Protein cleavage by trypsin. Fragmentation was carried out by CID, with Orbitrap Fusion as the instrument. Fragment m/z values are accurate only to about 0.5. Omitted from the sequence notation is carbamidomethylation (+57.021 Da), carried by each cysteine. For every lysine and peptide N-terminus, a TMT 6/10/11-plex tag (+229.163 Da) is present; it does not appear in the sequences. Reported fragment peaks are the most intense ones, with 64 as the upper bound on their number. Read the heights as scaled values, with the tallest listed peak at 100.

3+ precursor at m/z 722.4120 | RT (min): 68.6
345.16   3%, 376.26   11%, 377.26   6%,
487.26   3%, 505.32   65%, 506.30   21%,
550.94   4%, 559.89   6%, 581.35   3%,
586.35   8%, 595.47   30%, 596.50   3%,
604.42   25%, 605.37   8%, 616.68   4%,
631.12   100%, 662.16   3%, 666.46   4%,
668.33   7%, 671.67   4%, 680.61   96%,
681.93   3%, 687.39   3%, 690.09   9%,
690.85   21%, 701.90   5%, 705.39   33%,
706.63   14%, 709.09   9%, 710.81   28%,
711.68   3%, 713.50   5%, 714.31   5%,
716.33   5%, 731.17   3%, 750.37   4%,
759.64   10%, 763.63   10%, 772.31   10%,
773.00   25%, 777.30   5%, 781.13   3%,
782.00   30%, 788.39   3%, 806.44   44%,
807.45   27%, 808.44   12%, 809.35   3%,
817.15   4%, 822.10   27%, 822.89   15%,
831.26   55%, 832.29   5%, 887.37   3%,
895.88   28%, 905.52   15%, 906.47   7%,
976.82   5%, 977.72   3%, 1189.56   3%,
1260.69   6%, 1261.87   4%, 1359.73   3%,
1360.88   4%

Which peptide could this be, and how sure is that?
- RLESSTAGSAAVTTVEK [99%]

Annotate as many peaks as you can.
376.26	y1
487.26	y2-H2O
505.32	y2
506.30	y2 13C
559.89	b9++
595.47	b10++
604.42	y3
605.37	y3 13C
631.12	b11++
680.61	b12++
705.39	y4
772.31	b14-H2O++
788.39	y5-H2O
806.44	y5
807.45	y5 13C
822.10	b15-H2O++
831.26	b15++
895.88	b16++
905.52	y6
906.47	y6 13C
1189.56	b10
1260.69	b11
1261.87	b11 13C
1359.73	b12